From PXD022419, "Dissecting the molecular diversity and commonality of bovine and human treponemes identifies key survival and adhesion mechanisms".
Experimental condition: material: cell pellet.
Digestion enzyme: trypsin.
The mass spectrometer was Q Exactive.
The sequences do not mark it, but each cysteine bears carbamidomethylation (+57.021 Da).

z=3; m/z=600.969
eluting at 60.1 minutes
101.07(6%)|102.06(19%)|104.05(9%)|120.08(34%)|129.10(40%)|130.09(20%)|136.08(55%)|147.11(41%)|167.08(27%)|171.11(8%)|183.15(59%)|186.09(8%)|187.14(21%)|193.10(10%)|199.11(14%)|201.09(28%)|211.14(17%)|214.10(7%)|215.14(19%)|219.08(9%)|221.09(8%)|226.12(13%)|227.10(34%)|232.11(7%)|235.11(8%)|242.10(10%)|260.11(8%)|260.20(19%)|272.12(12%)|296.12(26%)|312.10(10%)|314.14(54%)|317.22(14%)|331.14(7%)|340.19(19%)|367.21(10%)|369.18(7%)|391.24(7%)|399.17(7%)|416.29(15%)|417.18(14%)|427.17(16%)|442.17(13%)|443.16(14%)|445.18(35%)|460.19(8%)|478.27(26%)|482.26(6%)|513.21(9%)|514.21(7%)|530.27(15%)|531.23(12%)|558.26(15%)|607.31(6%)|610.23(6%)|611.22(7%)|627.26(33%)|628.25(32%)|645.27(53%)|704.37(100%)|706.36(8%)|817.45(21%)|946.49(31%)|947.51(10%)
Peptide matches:
  QMAEANPIELPESMIK	0.99
Bonds covered: 13 of 15; Source protein: Trigger factor (tig, A0AA87TGH7); Location: 303-318; Measured neutral mass: 1799.885 Da; Residues whose order the peaks leave open: Q1-M2, P7-I8
Annotation: y(1) 147.11; y(2) 260.20; y(3) 391.24; y(4) 478.27; y(5) 607.31; y(6) 704.37; y(7) 817.45; y(8) 946.49; b(2) 260.11; b(3) 331.14; b(4) 460.19; b(5) 531.23; b(6) 645.27; y(1)-H2O 129.10; y(1)-NH3 130.09; b(2)-H2O 242.10; b(4)-H2O 442.17; b(4)-NH3 443.16; b(5)-H2O 513.21; b(6)-H2O 627.26; b(6)-NH3 628.25; a(1) 101.07; a(2) 232.11; internal PI-CO 183.15; internal AN 186.09; internal PE-CO 199.11; internal AE 201.09; internal PI 211.14; internal SM 219.08; internal PE 227.10; internal AEA 272.12; internal PES-H2O 296.12; internal PES 314.14; internal PIE 340.19; internal PESM 445.18; internal PESMI 558.26; immonium E 102.06; immonium M 104.05